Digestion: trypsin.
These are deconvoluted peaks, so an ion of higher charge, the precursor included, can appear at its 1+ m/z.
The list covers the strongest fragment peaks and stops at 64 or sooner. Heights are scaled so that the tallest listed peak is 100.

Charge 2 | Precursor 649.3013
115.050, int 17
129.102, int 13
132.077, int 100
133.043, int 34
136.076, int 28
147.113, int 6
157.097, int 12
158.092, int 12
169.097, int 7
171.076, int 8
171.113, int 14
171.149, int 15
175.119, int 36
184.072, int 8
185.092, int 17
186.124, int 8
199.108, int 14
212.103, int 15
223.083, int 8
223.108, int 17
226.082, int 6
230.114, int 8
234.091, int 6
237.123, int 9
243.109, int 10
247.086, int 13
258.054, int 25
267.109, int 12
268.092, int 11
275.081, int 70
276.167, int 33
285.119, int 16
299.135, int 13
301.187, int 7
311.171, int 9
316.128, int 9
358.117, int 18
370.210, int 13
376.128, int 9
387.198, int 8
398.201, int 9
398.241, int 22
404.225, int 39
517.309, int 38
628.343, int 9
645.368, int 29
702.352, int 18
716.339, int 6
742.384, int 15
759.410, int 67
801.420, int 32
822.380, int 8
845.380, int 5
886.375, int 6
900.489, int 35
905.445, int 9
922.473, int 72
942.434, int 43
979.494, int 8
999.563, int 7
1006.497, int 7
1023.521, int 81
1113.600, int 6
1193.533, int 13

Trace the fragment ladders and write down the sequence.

Charge 2+ and m/z 649.3013 put the neutral mass of the precursor at 1296.588 Da.

y fragments, read from the C-terminus, starting with one water and one proton (19.018):
y1 175.119: +156.101 = R
y2 276.167: +101.048 = T
y3 404.225: +128.058 = Q
y4 517.309: +113.084 = L/I
y5 645.368: +128.059 = Q
y6 759.410: +114.042 = N
y7 922.473: +163.063 = Y
y8 1023.521: +101.048 = T
Delta (MH+ - last y): 274.07 = perhaps C(+57.02) + N (order unknown)

Reading from the N-terminal end, the b series starts at a proton (1.007):
b2 275.081: +274.074 = perhaps C(+57.02) + N (order unknown)
b3 376.128: +101.047 = T

These singly charged ions give only part of the sequence: [gap 274.074]TYNQLQTR. Any L could be I.

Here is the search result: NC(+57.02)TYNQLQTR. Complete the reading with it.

The gap of 274.074 is NC(+57.02), calculated 274.074.
The whole peptide comes to 1296.588 Da, against 1296.588 measured.

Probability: 99%
Peaks accounted for: 175.119: y1+ | 276.167: y2+ | 404.225: y3+ | 517.309: y4+ | 645.368: y5+ | 759.410: y6+ | 922.473: y7+ | 1023.521: y8+ | 275.081: b2+ | 376.128: b3+ | 158.092: y1-NH3+ | 387.198: y3-NH3+ | 628.343: y5-NH3+ | 742.384: y6-NH3+ | 905.445: y7-NH3+ | 1006.497: y8-NH3+ | 258.054: b2-NH3+ | 358.117: b3-H2O+ | 247.086: a2+ | 212.103: int. QT-H2O | 230.114: int. QT | 243.109: int. NQ | 370.210: int. QLQ | 133.043: imm C(cam) | 136.076: imm Y